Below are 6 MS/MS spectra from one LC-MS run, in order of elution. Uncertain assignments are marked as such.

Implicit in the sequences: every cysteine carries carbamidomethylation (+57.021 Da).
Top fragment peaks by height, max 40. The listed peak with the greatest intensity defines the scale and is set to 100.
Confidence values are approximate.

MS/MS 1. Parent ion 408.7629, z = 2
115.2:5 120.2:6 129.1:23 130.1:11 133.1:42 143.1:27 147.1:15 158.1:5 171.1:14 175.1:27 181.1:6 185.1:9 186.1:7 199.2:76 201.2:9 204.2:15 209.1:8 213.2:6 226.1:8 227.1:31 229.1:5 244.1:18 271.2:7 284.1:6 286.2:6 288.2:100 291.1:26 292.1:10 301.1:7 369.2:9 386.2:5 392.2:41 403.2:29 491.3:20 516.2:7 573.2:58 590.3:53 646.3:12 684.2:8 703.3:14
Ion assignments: y1 147.1 | y2 204.2 | y3 291.1 | y4 392.2 | y5 491.3 | y6 590.3 | y7 703.3 | b2 227.1 | y1-H2O 129.1 | b2-H2O 209.1 | a2 199.2
Suggested sequence: IIVVTSGK
Estimated confidence: very strong

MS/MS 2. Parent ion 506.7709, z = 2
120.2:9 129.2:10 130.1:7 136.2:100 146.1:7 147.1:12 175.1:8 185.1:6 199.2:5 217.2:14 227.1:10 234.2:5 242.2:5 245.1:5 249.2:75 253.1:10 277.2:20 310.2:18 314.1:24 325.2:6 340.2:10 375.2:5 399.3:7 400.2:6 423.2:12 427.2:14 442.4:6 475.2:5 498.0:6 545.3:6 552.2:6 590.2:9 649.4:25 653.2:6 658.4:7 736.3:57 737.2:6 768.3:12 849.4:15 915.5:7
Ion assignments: y1 147.1 | y2 310.2 | y3 423.2 | y4 552.2 | y5 649.4 | y5²⁺ 325.2 | y6 736.3 | y7 849.4 | b2 277.2 | b5 590.2 | y1-H2O 129.2 | a2 249.2 | p-H2O²⁺ 498.0 | y6+i 737.2
Suggested sequence: YLSPEIYK
Estimated confidence: very strong

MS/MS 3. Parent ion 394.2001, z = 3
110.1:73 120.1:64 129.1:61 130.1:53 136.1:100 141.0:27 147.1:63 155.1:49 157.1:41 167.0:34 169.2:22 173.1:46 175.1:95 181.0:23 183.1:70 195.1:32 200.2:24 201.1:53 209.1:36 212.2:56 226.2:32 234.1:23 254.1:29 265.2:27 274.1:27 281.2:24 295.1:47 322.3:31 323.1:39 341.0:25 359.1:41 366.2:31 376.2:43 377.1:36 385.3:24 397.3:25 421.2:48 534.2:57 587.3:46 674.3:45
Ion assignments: none
Suggested sequence: none found

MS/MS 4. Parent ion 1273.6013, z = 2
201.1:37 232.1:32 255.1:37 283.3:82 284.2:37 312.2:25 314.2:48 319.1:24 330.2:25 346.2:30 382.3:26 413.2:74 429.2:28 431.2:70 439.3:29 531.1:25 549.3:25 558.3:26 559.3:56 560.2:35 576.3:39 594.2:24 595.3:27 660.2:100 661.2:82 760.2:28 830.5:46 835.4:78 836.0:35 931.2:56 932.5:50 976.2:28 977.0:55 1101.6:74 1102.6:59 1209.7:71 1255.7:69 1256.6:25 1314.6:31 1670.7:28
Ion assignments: none
Suggested sequence: no peptide assigned

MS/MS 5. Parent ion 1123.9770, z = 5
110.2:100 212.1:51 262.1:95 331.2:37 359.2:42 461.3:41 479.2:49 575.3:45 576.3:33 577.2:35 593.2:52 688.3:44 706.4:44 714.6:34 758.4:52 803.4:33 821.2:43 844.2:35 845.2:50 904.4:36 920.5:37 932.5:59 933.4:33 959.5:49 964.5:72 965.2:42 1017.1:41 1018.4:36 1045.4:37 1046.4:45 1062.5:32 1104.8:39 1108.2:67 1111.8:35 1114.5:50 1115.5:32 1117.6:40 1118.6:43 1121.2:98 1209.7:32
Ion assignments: none
Suggested sequence: no confident match

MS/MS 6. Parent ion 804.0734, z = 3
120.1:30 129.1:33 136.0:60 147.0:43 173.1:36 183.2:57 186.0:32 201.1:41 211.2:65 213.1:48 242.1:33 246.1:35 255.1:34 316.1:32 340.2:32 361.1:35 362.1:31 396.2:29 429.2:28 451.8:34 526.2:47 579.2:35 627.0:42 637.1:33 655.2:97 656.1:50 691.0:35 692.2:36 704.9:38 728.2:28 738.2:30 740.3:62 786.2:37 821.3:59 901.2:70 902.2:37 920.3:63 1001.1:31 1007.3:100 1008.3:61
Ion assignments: none
Suggested sequence: unassigned

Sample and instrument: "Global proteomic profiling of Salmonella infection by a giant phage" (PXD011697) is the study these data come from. Sample source (organism): Salmonella phage SPN3US. Recorded for this sample: material: cells; medium: M9CA medium with glucose. The enzyme used for digestion was trypsin. Instrument = Orbitrap Fusion Lumos. Fragment tolerance: 0.5 m/z.